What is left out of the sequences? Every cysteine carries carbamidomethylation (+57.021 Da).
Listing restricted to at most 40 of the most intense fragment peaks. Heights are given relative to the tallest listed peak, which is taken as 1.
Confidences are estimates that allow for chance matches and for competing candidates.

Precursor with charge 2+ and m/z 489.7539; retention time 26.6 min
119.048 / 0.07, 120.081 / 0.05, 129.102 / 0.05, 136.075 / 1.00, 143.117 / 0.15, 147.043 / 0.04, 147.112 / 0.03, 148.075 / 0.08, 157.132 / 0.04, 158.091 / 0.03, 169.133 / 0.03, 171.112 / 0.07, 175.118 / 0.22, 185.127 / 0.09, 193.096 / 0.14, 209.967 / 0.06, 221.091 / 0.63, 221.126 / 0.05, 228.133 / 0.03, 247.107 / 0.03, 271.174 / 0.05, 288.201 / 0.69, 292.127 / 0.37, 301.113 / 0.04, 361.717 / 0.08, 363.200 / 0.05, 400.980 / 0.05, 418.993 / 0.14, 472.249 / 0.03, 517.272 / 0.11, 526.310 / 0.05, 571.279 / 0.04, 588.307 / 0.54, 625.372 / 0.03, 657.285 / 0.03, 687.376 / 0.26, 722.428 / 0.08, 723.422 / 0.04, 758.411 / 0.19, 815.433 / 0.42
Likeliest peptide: YGAVANDIR - confident, 99%
Chemical formula: C42H67N13O14 | Precursor error: +0.2 ppm | Bond coverage: 7 of 8 | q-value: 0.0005 | Observed mass: 977.493 Da
Peaks accounted for: 175.12 = y1, 288.20 = y2, 517.27 = y4, 588.31 = y5, 687.38 = y6, 758.41 = y7, 815.43 = y8, 221.09 = b2, 292.13 = b3, 158.09 = y1-NH3, 271.17 = y2-NH3, 571.28 = y5-NH3, 193.10 = a2, 143.12 = internal-AV-CO, 171.11 = internal-AV, 228.13 = internal-GAV, 301.11 = internal-AND, 136.08 = imm Y

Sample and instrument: Protein digestion was performed with trypsin. Spectrometer: Q Exactive HF-X.